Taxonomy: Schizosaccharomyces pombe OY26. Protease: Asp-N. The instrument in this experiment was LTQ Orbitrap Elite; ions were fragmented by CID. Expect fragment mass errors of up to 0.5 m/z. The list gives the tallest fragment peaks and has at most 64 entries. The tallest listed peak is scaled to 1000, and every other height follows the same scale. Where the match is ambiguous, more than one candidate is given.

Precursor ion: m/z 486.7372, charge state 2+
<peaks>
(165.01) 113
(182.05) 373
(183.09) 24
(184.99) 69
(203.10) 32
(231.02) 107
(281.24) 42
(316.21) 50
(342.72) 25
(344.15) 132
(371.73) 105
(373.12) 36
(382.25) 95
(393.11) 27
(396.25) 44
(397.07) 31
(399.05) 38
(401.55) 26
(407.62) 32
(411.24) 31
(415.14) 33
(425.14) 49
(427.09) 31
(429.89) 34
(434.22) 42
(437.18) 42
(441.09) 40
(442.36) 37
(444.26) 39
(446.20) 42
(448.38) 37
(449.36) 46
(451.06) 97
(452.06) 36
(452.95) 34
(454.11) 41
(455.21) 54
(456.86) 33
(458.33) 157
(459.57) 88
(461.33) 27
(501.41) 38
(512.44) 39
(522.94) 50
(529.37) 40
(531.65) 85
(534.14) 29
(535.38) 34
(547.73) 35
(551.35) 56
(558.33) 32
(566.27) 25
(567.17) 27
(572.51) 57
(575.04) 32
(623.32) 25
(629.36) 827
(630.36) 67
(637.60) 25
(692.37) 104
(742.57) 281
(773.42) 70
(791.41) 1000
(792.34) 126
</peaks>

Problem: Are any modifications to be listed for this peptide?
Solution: No, none.

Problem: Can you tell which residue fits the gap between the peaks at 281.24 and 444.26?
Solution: Spacing 163.02 -> tyrosine (Y), residue mass 163.06.

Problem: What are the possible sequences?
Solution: DDIGKYVY
Confidence: confident, 99%

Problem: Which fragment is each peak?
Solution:
791.41 b7
629.36 y5
182.05 y1
742.57 y6
344.15 b3
792.34 b7 isotope
231.02 b2
371.73 y6++
692.37 b6
773.42 b7-H2O
630.36 y5 isotope
316.21 a3
281.24 y2
529.37 b5
444.26 y3
203.10 a2

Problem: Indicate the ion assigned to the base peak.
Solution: For m/z 791.41, the assignment is b7: the first 7 residues (DDIGKYV), charge 1+.

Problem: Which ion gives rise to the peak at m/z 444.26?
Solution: For m/z 444.26, the assignment is y3: the last 3 residues (YVY), charge 1+.

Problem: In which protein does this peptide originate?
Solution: Sexual differentiation process putative subtilase-type proteinase isp6 (isp6, P40903), residues 200 to 207.

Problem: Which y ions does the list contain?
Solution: y1, y2, y3, y5 and y6.